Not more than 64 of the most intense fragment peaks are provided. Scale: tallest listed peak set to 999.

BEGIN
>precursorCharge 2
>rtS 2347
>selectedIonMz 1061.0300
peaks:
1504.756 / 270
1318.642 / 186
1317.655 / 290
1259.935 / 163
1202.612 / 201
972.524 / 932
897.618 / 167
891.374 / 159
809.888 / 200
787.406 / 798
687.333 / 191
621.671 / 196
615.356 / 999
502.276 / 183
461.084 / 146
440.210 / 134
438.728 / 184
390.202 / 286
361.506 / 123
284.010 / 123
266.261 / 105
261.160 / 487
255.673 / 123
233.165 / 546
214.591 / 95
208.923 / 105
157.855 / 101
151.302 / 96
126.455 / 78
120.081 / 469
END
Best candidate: LFEIDSVDTEGKGDIQQAR (0.99)
PTMs: none | Elemental formula: C90H145N25O34 | Error: +3.2 ppm | Species: Homo sapiens | Order taken from the database: L1-F2, D5-V7, T9-E10, G11-K12, G13-D14, Q16-R19
Peak annotations: 120.08 [immonium F], 233.17 [a2], 261.16 [b2], 390.20 [b3], 502.28 [y4], 615.36 [y5], 687.33 [b6-H2O], 787.41 [y7], 809.89 [y15++], 972.52 [y9], 1202.61 [y11], 1317.66 [y12]

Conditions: The biological source of the sample is Homo sapiens. Dissociation method: HCD.